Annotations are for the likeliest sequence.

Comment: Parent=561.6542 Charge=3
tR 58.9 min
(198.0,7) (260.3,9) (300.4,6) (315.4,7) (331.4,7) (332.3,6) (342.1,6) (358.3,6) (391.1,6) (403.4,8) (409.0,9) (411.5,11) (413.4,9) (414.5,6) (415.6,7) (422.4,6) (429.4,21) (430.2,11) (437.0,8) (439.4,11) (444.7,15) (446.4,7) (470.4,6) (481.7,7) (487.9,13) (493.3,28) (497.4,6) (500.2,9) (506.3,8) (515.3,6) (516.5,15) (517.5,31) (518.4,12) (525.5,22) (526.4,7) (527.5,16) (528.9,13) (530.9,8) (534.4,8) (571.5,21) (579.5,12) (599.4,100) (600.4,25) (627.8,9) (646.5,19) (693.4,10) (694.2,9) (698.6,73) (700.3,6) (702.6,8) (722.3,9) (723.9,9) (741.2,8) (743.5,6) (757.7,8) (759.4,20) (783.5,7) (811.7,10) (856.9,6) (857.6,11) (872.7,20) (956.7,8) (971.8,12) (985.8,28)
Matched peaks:
429.4 → y5
599.4 → y7 +GL
300.4 → y7++
698.6 → y8 +V
811.7 → y9 +L
646.5 → b5
759.4 → b6 +I
872.7 → b7 +L
437.0 → b7++
985.8 → b8 +L
493.3 → b8++
571.5 → b10++ +VG
411.5 → y5-H2O
525.5 → y6-NH3
526.4 → y6-NH3 isotope
600.4 → y7 isotope
Hits:
  KEC(+57.02)EVILLVGLPGAGK (99%)
Modifications: carbamidomethylation on C3
Formula: C75H131N19O22S
Monoisotopic mass: 1681.9437 Da
Cleavages seen: 7 of 15
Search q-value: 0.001
Neutral mass: 1681.941 Da

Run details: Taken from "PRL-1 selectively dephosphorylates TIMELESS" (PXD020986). The sample originates from Drosophila melanogaster. Sample conditions: strain: S2; material: cells, immunoprecipitated gel band. enzyme=trypsin. Recorded with CID fragmentation (instrument: LTQ Orbitrap Elite). Fragments were measured at unit resolution, so match them within 0.5 m/z.